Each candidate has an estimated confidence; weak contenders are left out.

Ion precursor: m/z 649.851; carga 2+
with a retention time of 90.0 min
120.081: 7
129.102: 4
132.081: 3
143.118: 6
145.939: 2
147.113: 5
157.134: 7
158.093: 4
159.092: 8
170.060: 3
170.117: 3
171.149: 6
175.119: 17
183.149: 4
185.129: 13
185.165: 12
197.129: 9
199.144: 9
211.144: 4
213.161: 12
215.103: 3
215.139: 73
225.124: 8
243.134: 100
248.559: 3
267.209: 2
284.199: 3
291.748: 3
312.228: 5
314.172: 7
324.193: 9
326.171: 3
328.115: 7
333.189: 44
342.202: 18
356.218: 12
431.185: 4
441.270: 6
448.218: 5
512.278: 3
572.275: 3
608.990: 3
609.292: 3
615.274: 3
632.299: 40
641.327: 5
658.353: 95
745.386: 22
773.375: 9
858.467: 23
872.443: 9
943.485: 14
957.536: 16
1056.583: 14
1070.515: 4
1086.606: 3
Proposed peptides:
  IEIAVDPIDGTR (prob. 99%)
Mods: none | Chemical formula: C56H95N15O20 | Matched intensity: 63% | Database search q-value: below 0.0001 | Protein's organism: Proteus mirabilis | Observed mass: 1297.687 Da
Peaks accounted for: 157.134 = int(IA-CO), 158.093 = y1-NH3+, 175.119 = y1+, 183.149 = int(PI-CO), 185.129 = int(IA), 211.144 = int(PI), 215.103 = int(VD), 215.139 = a2+, 225.124 = b2-H2O+, 243.134 = b2+, 284.199 = int(IAV), 314.172 = int(EIA), 326.171 = int(DPI), 333.189 = y3+, 356.218 = b3+, 431.185 = y4-NH3+, 448.218 = y4+, 658.353 = y6+, 773.375 = y7+, 872.443 = y8+, 943.485 = y9+, 1056.583 = y10+
Likely co-fragmented peptide: EIVVILPSSGER (2+), giving 342.202 = b3+, 441.270 = b4+, 632.299 = y6+, 745.386 = y7+, 858.467 = y8+, 957.536 = y9+

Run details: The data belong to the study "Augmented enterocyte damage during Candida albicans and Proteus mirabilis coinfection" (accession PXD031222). Species in the dataset: Candida albicans and Proteus mirabilis HI4320. Sample details: strain: HI4320; medium: KBM cell culture medium; treatment: none (unconditioned medium); time: 5 h. Digestion enzyme: trypsin. Instrument = Q Exactive HF.